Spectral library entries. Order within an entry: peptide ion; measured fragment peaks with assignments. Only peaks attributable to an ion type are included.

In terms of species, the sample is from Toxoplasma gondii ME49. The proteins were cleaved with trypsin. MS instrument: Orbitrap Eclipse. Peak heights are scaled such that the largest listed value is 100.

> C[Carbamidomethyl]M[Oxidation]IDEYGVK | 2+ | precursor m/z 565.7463
mz=84.08 int=22 imm(K-NH3)
mz=86.10 int=38 imm(L/I)
mz=129.10 int=42 y1-H2O
mz=130.09 int=18 y1-NH3
mz=133.04 int=27 a1
mz=136.08 int=17 imm(Y)
mz=147.11 int=45 y1
mz=244.07 int=23 b2-CH4SO
mz=246.18 int=12 y2
mz=303.20 int=21 y3
mz=308.07 int=38 b2
mz=465.16 int=13 DEYG internal
mz=466.27 int=33 y4
mz=533.75 int=22 prec-CH4SO++
mz=556.75 int=9 prec-H2O++
mz=595.31 int=21 y5
mz=710.34 int=64 y6
mz=823.42 int=100 y7
mz=906.46 int=21 y8-CH4SO
mz=970.45 int=13 y8
Confidence: 99%

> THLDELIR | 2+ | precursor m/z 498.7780
mz=84.04 int=5 imm(E-H2O)
mz=86.10 int=25 imm(L/I)
mz=110.07 int=11 imm(H)
mz=158.09 int=11 y1-NH3
mz=175.12 int=51 y1
mz=211.12 int=6 a2
mz=239.11 int=50 b2
mz=271.18 int=7 y2-NH3
mz=288.20 int=16 y2
mz=352.20 int=6 b3
mz=448.25 int=39 y7++
mz=530.33 int=23 y4
mz=645.36 int=40 y5
mz=691.35 int=7 b6-H2O
mz=758.44 int=100 y6
Confidence: 99%

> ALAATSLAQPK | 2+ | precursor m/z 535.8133
mz=84.04 int=21 imm(Q-NH3)
mz=84.08 int=17 imm(K-NH3)
mz=86.10 int=59 imm(L/I)
mz=101.07 int=38 imm(Q)
mz=129.10 int=20 y1-H2O
mz=147.11 int=12 y1
mz=157.13 int=100 a2
mz=185.13 int=84 b2
mz=226.15 int=10 y2-H2O
mz=244.17 int=33 y2
mz=256.17 int=45 b3
mz=434.74 int=15 y9-H2O++
mz=497.27 int=11 b6-H2O
mz=556.35 int=11 y5
mz=643.37 int=40 y6
mz=744.43 int=46 y7
mz=815.46 int=54 y8
mz=868.49 int=13 y9-H2O
mz=886.50 int=83 y9
Confidence: 99%

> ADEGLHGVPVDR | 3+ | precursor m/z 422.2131
mz=102.05 int=12 imm(E)
mz=110.07 int=73 imm(H)
mz=159.08 int=24 a2
mz=175.12 int=86 y1
mz=187.07 int=15 b2
mz=273.12 int=12 y2-NH3
mz=302.10 int=17 DEG internal
mz=390.21 int=53 y7++
mz=469.24 int=15 y4-NH3
mz=486.27 int=64 y4
mz=530.78 int=15 y10-H2O++
mz=539.79 int=11 y10++
mz=585.34 int=16 y5
mz=597.30 int=11 y11++
mz=642.36 int=100 y6
mz=779.42 int=43 y7
Confidence: 99%